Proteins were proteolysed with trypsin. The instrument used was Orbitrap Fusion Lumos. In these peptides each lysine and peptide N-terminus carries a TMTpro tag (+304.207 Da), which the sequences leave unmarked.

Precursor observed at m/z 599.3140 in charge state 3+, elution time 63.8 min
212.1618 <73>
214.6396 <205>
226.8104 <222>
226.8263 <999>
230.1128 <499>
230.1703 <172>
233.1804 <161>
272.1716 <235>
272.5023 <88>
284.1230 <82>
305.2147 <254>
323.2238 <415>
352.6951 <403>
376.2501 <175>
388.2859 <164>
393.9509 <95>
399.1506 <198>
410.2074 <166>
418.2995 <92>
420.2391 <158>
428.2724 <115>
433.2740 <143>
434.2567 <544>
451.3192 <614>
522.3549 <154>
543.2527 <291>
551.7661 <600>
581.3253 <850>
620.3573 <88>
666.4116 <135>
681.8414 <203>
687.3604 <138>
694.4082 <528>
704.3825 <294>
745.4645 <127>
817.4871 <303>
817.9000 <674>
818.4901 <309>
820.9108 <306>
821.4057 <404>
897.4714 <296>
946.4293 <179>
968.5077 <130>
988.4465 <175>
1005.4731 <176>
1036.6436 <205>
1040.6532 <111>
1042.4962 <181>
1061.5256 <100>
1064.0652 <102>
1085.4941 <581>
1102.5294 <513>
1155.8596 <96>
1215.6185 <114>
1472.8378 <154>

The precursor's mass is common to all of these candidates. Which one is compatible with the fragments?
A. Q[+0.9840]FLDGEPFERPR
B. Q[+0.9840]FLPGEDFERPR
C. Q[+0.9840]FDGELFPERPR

B = Q[+0.9840]FLPGEDFERPR.

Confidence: firm, 99%
Explained peaks:
ion	m/z
y2	272.17
y3	428.27
y3(2+)	214.64
y5	704.38
y5(2+)	352.70
y6(2+)	410.21
y8	1005.47
y9	1102.53
y9(2+)	551.77
y10	1215.62
y11(2+)	681.84
b1	434.26
b2	581.33
b3	694.41
y5-17	687.36
y8-17	988.45
y9-17	1085.49
y9-17(2+)	543.25
a3	666.41
internal-PGE	284.12
internal-PGED	399.15
cleaved tag	305.21